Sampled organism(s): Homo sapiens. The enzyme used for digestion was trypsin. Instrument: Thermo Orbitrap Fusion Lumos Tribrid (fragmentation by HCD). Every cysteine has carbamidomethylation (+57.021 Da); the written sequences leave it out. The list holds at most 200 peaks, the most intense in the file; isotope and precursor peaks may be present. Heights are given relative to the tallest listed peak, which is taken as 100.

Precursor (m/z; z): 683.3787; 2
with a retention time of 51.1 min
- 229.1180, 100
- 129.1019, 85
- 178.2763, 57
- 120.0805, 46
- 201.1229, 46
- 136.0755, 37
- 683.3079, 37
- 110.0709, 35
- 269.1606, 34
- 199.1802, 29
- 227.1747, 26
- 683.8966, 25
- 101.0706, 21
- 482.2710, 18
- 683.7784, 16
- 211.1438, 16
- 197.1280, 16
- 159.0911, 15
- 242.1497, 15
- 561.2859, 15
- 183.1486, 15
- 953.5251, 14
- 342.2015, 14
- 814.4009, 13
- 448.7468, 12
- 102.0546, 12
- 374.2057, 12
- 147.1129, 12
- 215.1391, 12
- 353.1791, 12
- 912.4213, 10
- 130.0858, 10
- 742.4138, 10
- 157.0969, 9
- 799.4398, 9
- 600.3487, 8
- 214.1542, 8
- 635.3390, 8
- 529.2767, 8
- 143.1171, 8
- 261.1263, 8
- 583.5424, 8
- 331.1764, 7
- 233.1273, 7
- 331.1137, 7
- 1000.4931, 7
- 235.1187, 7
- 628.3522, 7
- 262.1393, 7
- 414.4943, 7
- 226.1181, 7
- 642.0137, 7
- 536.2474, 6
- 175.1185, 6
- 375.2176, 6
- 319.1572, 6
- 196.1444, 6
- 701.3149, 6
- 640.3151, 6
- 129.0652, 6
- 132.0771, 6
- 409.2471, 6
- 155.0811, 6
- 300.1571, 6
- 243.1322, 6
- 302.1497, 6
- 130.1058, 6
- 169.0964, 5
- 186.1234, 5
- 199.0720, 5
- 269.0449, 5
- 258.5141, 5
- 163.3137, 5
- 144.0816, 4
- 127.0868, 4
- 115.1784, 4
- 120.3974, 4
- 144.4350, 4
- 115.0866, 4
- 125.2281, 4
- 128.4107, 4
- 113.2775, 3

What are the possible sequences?
#1 VEIAGPGFINVHL | 0.99

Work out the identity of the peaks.
229.1180 b2+
120.0805 imm(F)
201.1229 a2+
110.0709 imm(H)
269.1606 y2+
482.2710 y4+
242.1497 IAG internal
953.5251 y9+
342.2015 b3+
448.7468 y8++
102.0546 imm(E)
742.4138 y6+
799.4398 y7+
529.2767 PGFIN internal
226.1181 AGP internal
302.1497 PGF internal

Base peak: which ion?
The peak at m/z 229.1180 is assigned to b2+, which represents the first 2 residues (VE), charge 1+.

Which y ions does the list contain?
y2, y4, y6, y7, y8 and y9.

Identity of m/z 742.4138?
Peak at m/z 742.4138, assigned y6+: the last 6 residues (FINVHL), charge 1+.

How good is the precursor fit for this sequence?
The error is -1.7 ppm, given a calculated m/z of 683.3799.